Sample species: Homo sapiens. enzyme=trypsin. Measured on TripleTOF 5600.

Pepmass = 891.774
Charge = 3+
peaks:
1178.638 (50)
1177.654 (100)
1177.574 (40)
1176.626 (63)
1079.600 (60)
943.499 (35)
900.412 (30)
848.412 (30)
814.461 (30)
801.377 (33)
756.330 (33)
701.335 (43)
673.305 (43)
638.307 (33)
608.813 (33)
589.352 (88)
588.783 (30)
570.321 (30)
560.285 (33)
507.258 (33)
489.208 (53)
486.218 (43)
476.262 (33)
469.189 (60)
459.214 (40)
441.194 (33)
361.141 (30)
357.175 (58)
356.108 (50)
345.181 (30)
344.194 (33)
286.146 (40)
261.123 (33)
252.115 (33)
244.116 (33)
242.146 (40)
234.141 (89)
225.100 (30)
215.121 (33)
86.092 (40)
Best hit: EEDLQWVLTDGPNPPYMVLLESK, 90%
Matched intensity: 37%
Backbone bonds with an ion: 6 of 22
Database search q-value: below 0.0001
Protein: Nicastrin (NCSTN, Q92542)
Organism: Homo sapiens
Stretches of unproven order: E1-V7, L8-N13, P15-V18, L20-E21, S22-K23
Ions assigned: 234.141: y2+, 589.352: y5+, 1176.626: y10+, 469.189: b4-H2O+, 1079.600: y9+, 357.175: DLQ internal, 356.108: b3-H2O+, 486.218: EDLQ internal, 507.258: YMVL internal, 476.262: y4+, 345.181: y3-H2O+, 900.412: b7+